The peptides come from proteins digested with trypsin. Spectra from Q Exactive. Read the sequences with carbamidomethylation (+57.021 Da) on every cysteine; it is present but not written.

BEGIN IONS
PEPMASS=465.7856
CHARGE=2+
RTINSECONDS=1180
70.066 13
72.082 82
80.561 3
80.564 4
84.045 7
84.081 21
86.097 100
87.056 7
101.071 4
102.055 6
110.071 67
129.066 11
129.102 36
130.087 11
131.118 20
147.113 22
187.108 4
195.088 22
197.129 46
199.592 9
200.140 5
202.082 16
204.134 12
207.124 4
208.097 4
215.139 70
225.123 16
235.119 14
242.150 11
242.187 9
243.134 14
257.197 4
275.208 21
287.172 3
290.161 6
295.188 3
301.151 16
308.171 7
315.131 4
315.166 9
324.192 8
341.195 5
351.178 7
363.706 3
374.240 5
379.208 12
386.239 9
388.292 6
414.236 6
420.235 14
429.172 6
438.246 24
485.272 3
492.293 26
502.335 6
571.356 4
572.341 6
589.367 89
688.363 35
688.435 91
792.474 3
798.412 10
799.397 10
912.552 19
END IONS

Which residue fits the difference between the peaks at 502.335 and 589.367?
The separation is 87.032, consistent with serine (S) at residue mass 87.032.

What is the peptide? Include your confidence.
EIVSNIKK (confident, 99%)

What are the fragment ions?
72.082 [immonium V] | 84.045 [immonium E-H2O] | 84.081 [immonium K-NH3] | 86.097 [immonium L/I] | 87.056 [immonium N] | 102.055 [a1] | 129.102 [y1-H2O] | 130.087 [y1-NH3] | 147.113 [y1] | 187.108 [internal VS] | 202.082 [internal SN] | 215.139 [a2] | 225.123 [b2-H2O] | 242.187 [internal IK] | 243.134 [b2] | 257.197 [y2-H2O] | 275.208 [y2] | 295.188 [y5++] | 301.151 [internal VSN] | 315.166 [internal SNI] | 324.192 [b3-H2O] | 388.292 [y3] | 414.236 [internal IVSN] | 502.335 [y4] | 571.356 [y5-H2O] | 572.341 [y5-NH3] | 589.367 [y5] | 688.435 [y6]
Likely interfering peptide: HGIAIPHGK [z=2] - 195.088 [b2] | 204.134 [y2] | 308.171 [b3] | 341.195 [y3] | 379.208 [b4] | 438.246 [y4] | 492.293 [b5] | 792.474 [y8]